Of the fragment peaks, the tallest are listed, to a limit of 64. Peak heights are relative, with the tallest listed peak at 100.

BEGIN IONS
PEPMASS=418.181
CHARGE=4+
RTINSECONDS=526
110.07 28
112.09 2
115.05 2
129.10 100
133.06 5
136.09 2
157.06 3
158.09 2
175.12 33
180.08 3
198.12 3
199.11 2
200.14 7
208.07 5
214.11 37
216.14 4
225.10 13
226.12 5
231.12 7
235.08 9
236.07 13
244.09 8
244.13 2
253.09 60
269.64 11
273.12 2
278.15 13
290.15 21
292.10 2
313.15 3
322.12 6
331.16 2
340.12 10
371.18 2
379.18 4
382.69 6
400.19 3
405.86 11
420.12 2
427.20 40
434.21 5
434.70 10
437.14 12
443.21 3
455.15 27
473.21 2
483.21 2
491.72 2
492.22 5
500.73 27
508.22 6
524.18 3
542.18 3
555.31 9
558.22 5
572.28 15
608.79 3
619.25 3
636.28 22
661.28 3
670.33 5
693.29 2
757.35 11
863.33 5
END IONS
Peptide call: DHSDSKDQSDKHDR
Estimated confidence: 90%
Mods: none | Calculated mass: 1668.7088 Da | Explained intensity: 66% | Cleavages seen: 12 of 13 | Source protein: Pre-mRNA-splicing factor 38B (PRPF38B, Q5VTL8) | Order not shown by the fragments: D1-H2
Ion assignments: imm(H) at 110.07, imm(R-NH3) at 112.09, y1-NH3 at 158.09, y1 at 175.12, internal SK-H2O at 198.12, y3²⁺ at 214.11, internal SK at 216.14, a2 at 225.10, b2-H2O at 235.08, internal DQ at 244.09, internal KD at 244.13, b2 at 253.09, y4-NH3²⁺ at 269.64, y2-NH3 at 273.12, y4²⁺ at 278.15, y2 at 290.15, internal DSK-H2O at 313.15, b3-H2O at 322.12, internal DSK at 331.16, b3 at 340.12, y6²⁺ at 379.18, y10³⁺ at 405.86, y3 at 427.20, y7-H2O²⁺ at 434.21, y7-NH3²⁺ at 434.70, b4-H2O at 437.14, y7²⁺ at 443.21, b4 at 455.15, y12³⁺ at 473.21, y8-H2O²⁺ at 491.72, y8-NH3²⁺ at 492.22, y8²⁺ at 500.73, b5-H2O at 524.18, b5 at 542.18, y4 at 555.31, b10²⁺ at 558.22, y5 at 670.33, y6 at 757.35

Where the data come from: Source species: Homo sapiens. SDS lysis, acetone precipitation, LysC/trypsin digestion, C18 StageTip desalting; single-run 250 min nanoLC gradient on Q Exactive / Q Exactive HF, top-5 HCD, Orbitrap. Conditions of this sample: material: cell line; strain: PEO1. The peptides come from proteins digested with trypsin. The fragmentation method was HCD.